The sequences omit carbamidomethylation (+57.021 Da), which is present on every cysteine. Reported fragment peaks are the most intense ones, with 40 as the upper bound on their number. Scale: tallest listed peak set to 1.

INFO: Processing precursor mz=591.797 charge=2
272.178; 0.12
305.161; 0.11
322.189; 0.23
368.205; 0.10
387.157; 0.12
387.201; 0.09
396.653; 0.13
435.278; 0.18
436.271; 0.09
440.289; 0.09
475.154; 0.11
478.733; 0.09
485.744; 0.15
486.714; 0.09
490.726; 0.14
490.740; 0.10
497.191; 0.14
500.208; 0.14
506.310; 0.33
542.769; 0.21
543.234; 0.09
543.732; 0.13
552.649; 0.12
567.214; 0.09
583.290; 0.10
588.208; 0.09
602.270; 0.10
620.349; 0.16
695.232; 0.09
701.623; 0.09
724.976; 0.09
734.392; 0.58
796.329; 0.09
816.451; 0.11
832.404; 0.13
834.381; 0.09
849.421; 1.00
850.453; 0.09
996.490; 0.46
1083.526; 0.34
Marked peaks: 322.189 (y2); 435.278 (y3); 506.310 (y4); 620.349 (y5); 734.392 (y6); 849.421 (y7); 996.490 (y8); 1083.526 (y9); 305.161 (y2-NH3); 832.404 (y7-NH3); 583.290 (parent-NH3^2+)
Ranked matches:
  VSFDNNALFR: 99%
Monoisotopic mass: 1181.5829 Da
Share of listed intensity explained: 53%
Backbone bonds with an ion: 8 of 9
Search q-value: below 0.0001
Protein match: Succinate--CoA ligase [ADP-forming] subunit beta (sucC, Q57AX2)
Residues: 226-235
Measured neutral mass: 1181.579 Da
Order not shown by the fragments: F9-R10

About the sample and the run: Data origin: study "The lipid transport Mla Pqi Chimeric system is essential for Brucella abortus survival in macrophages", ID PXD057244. The origin of the sample is Brucella abortus. Sample details: material: cell lysate; extract: Strep-tag affinity pull-down of MpcA (MagStrep XT beads). Peptides were produced with trypsin as the protease. Instrument | timsTOF Pro.